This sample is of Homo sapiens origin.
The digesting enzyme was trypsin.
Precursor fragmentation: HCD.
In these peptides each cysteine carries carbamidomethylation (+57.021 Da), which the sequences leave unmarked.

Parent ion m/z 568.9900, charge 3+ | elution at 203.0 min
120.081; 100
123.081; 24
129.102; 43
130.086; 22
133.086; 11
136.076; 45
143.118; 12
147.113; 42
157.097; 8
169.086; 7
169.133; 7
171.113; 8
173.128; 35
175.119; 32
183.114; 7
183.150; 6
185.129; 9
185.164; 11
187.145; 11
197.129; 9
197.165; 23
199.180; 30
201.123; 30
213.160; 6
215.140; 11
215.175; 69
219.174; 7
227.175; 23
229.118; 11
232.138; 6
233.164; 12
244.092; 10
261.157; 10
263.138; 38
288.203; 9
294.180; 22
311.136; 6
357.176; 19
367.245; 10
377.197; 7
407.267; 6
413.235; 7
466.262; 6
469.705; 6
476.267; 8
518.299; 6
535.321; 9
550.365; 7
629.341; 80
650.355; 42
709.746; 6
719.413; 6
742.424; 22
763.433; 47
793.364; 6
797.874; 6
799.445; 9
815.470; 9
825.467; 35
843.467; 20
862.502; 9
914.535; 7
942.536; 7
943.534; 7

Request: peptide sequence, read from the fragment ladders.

The precursor has m/z 568.9900 and charge 3+, which gives a neutral mass of 1703.948 Da.

The y-ion series, read from the C-terminus, with a start of 19.018 (water plus a proton):
y1 147.113: +128.095 = K
y2 294.180: +147.067 = F
y3 407.267: +113.087 = L/I
y4 535.321: +128.054 = Q
y5 650.355: +115.034 = D
y6 763.433: +113.078 = L/I
y7 862.502: +99.069 = V
Remainder from the last y ion to MH+: 842.45 = residues left unassigned

b-ion series, N-terminus onward, starting at 1.007 (a proton):
b? 367.245: +366.238 = residues left unassigned
b? 629.341: +262.096 = a gap that could be D + F, or M + M
b? 742.424: +113.083 = L/I
b? 843.467: +101.043 = T
b? 942.536: +99.069 = V

The steps fix <gap 366.238><gap 262.096>LTVLDQLFK, where a mass stands for residues that they leave open. I and L are not distinguished.

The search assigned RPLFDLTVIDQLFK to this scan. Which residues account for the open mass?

Gap 366.238 -> RPL (366.238)
Gap 262.096 -> FD (262.095)
Its calculated mass is 1703.961 Da, and the precursor gives 1703.948.

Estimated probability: 0.99
Interpreted peaks:
* 120.081 = imm. F
* 629.341 = b5
* 763.433 = y6
* 129.102 = y1-H2O
* 650.355 = y5
* 147.113 = y1
* 825.467 = b7-H2O
* 173.128 = int(TV-CO)
* 175.119 = b3-H2O++
* 201.123 = int(TV)
* 294.180 = y2
* 742.424 = b6
* 130.086 = y1-NH3
* 843.467 = b7
* 357.176 = int(IDQ)
* 233.164 = int(LF-CO)
* 215.140 = int(LT)
* 187.145 = int(LT-CO)
* 185.164 = int(VI-CO)
* 229.118 = int(DL)
* 244.092 = int(DQ)
* 261.157 = int(LF)
* 367.245 = b3
* 535.321 = y4
* 815.470 = a7
* 197.129 = int(LT-H2O)
* 862.502 = y7
* 183.114 = int(TV-H2O)
* 943.534 = b8 iso1
* 413.235 = b7-H2O++
* 942.536 = b8
* 518.299 = y4-NH3
* 213.160 = int(VI)
* 407.267 = y3